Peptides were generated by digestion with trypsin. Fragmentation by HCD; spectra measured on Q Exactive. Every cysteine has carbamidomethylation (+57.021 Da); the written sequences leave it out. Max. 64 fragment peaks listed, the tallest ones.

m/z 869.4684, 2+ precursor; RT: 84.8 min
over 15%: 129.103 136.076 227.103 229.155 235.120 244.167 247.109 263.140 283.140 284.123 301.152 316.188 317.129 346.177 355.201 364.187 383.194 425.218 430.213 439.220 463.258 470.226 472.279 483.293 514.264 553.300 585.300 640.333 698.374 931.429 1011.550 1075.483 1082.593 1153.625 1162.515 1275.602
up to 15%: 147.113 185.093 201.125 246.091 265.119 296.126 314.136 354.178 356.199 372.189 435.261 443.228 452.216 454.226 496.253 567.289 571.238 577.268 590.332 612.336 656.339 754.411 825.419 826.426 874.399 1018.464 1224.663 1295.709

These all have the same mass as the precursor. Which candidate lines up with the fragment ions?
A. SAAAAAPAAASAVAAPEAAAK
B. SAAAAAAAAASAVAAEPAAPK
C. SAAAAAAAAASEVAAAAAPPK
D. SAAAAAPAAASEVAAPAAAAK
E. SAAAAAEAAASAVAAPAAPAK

Answer: B

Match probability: 99%
Assignments: y1-18 129.103, y1 147.113, y2 244.167, b4-18 283.140, b4 301.152, b5-18 354.178, b5 372.189, b6-18 425.218, b6 443.228, y5 483.293, b7-18 496.253, b7 514.264, b8-18 567.289, b8 585.300, y6 612.336, b9 656.339, y8 754.411, y11 1011.550, y12 1082.593, y13 1153.625, y14 1224.663, y15 1295.709